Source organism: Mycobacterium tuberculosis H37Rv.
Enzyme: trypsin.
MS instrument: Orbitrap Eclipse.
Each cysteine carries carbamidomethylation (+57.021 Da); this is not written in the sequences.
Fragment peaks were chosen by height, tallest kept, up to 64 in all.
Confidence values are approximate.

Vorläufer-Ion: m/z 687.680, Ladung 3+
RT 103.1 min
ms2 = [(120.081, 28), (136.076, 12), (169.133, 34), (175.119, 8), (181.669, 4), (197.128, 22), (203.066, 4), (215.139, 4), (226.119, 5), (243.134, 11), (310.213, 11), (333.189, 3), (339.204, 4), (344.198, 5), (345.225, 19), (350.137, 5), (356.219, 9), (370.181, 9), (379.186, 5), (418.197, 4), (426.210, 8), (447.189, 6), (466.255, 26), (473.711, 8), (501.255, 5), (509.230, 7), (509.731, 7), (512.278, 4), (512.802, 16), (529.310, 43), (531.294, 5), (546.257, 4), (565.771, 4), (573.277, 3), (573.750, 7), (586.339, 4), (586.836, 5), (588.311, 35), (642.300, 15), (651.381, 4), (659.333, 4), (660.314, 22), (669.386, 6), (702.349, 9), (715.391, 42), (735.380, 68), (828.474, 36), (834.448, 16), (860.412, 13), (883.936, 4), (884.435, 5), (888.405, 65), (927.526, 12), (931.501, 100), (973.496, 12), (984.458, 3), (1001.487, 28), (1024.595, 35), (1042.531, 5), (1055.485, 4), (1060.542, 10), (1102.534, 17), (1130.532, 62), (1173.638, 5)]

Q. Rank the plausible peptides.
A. RGPDFSPMLEPVFGADGLR
Assignment confidence: 0.99

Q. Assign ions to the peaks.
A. 120.081 -> imm F, 169.133 -> internal-PV-CO, 175.119 -> y(1), 197.128 -> internal-PV, 215.139 -> internal-LE-CO, 243.134 -> internal-LE, 344.198 -> internal-PVF, 345.225 -> y(3), 350.137 -> internal-DFS, 370.181 -> b(7)-H2O^2+, 379.186 -> b(7)^2+, 426.210 -> b(4), 447.189 -> internal-PDFS, 466.255 -> y(9)^2+, 501.255 -> b(9)^2+, 531.294 -> y(5), 565.771 -> b(10)^2+, 573.277 -> b(5), 588.311 -> y(6), 642.300 -> b(6)-H2O, 660.314 -> b(6), 735.380 -> y(7), 834.448 -> y(8), 860.412 -> a(8), 888.405 -> b(8), 931.501 -> y(9), 973.496 -> a(9), 984.458 -> b(9)-NH3, 1001.487 -> b(9), 1042.531 -> y(10)-H2O, 1060.542 -> y(10), 1102.534 -> a(10), 1130.532 -> b(10), 1173.638 -> y(11)

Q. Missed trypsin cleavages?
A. 1 (after R1).